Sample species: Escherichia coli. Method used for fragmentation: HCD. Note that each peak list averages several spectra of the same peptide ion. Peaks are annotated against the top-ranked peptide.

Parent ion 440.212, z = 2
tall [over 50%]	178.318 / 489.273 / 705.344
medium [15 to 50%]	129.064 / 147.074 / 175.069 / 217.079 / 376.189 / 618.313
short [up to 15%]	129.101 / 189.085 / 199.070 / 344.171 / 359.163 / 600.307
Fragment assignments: 147.07 is a2; 175.07 is b2; 189.09 is internal SE-CO; 199.07 is internal SE-H2O; 217.08 is internal SE; 344.17 is y6-H2O++; 359.16 is y3-NH3; 376.19 is y3; 489.27 is y4; 600.31 is y5-H2O; 618.31 is y5; 705.34 is y6
Shortlist:
- SSSEINSR, probability 99%
Chemical formula: C33H58N12O16
Backbone bonds with an ion: 4 of 7
From protein: Probable HTH-type transcriptional regulator YhaJ (yhaJ, P67660)
Taxon: Escherichia coli